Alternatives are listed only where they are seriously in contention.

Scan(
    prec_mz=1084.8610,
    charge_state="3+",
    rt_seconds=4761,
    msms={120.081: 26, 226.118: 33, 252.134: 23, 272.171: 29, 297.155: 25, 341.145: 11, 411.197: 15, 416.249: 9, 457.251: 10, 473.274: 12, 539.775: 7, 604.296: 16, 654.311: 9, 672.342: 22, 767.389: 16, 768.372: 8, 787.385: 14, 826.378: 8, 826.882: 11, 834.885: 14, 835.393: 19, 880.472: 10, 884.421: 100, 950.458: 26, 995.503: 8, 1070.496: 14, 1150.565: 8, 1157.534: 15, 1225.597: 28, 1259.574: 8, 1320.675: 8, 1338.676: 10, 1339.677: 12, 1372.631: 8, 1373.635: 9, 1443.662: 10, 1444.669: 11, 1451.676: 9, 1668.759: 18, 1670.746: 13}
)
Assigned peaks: 272.171 y2 +PR, 457.251 y4 +GQ, 672.342 y6 +NT, 884.421 y8 +PD, 1070.496 y9 +W, 1157.534 y10 +S, 1372.631 y12 +NT, 1443.662 y13 +A, 1668.759 y15 +PQ, 834.885 y15^2+, 767.389 b7, 880.472 b8 +I, 995.503 b9 +D, 1225.597 b11 +TE, 1338.676 b12 +L, 826.378 y15-NH3^2+, 1320.675 b12-H2O, 226.118 internal PQ, 297.155 internal PQA, 341.145 internal PDQ, 411.197 internal PQAN, 654.311 internal PDQLAE, 120.081 imm(F), 826.882 y15-NH3^2+ isotope, 835.393 y15^2+ isotope, 1339.677 b12 isotope, 1373.635 y12 isotope, 1444.669 y13 isotope
Peptide: LPDQLAEIDTELFVPQANTSWPDNTGQPR (prob. 99%)
Molecular formula: C143H218N38O49
Error: -3.8 ppm
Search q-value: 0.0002
From protein: Mycolipanoate synthase (msl3, A0A089QRB9)
Taxon: Mycobacterium tuberculosis

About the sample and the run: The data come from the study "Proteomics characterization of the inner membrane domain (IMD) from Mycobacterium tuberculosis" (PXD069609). Sample origin: Mycobacterium tuberculosis TBR27. Experimental condition: material: inner membrane domain fraction; medium: Middlebrook 7H9 with OADC. Digestion enzyme: trypsin. Run on Q Exactive.